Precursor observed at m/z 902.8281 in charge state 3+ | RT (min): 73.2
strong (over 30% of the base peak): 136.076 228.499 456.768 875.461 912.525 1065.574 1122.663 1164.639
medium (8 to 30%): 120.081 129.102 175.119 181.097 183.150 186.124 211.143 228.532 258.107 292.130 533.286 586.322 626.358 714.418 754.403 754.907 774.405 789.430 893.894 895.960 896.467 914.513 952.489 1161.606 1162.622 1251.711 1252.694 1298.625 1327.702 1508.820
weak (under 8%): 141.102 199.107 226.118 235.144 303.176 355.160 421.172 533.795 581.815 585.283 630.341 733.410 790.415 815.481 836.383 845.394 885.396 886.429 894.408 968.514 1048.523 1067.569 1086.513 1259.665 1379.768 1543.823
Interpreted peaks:
  136.076 imm Y
  141.102 b(2)-H2O++
  175.119 y(1)+
  181.097 internal-PT-H2O
  183.150 internal-PI-CO
  199.107 internal-PT
  211.143 internal-PI
  258.107 internal-QE
  292.130 internal-QY
  303.176 y(2)+
  355.160 internal-QEP
  421.172 internal-YQE
  456.768 y(8)++
  533.286 b(8)++
  626.358 b(5)+
  714.418 y(6)+
  789.430 b(6)+
  815.481 y(7)+
  912.525 y(8)+
  952.489 b(7)+
  1065.574 b(8)+
  1122.663 y(10)+
  1164.639 b(9)+
  1251.711 y(11)+
  1327.702 b(10)+
  1379.768 y(12)+
Likeliest peptide: K(cam)LAQQYYLVYQEPIPTAQLVQR - leaning; or (cam)-KLAQQYYLVYQEPIPTAQLVQR - doubtful

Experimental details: Organism: Homo sapiens. enzyme=trypsin. Instrument and fragmentation method: Orbitrap Exploris 480, HCD.